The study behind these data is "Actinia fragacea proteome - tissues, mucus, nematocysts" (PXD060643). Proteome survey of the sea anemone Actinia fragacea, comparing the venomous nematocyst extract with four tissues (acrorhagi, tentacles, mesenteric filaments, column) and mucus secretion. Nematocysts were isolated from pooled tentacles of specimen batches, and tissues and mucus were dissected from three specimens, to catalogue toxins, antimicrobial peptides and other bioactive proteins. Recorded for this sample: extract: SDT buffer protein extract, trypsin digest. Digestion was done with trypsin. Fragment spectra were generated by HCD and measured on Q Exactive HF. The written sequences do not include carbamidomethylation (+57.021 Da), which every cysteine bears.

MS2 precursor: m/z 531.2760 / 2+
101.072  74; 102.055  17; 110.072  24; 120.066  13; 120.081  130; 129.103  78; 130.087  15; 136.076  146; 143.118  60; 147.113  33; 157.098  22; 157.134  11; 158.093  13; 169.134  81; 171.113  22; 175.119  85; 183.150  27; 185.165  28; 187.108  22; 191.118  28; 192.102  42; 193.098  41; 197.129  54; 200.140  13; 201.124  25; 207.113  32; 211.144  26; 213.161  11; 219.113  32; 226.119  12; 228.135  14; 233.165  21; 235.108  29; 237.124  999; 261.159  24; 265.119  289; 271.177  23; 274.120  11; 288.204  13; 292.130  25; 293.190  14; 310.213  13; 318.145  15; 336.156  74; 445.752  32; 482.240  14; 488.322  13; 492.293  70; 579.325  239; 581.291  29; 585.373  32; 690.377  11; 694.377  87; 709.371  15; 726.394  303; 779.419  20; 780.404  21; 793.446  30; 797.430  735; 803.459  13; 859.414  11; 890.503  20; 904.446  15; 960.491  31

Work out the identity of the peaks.
175.119: y1
288.204: y2
492.293: y4
579.325: y5
726.394: y6
797.430: y7
960.491: y8
265.119: b2
336.156: b3
158.093: y1-NH3
271.177: y2-NH3
709.371: y6-NH3
779.419: y7-H2O
780.404: y7-NH3
318.145: b3-H2O
237.124: a2
191.118: AF-CO internal
207.113: YA-CO internal
219.113: AF internal
233.165: FL-CO internal
235.108: YA internal
261.159: FL internal
274.120: FSG-H2O internal
292.130: FSG internal
120.081: imm F
136.076: imm Y

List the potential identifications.
TYAFSGFLR, almost certain

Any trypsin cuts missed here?
Zero missed sites.

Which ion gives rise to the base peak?
At m/z 237.124 the ion is a2, which denotes the first 2 residues (TY), charge 1+, minus CO.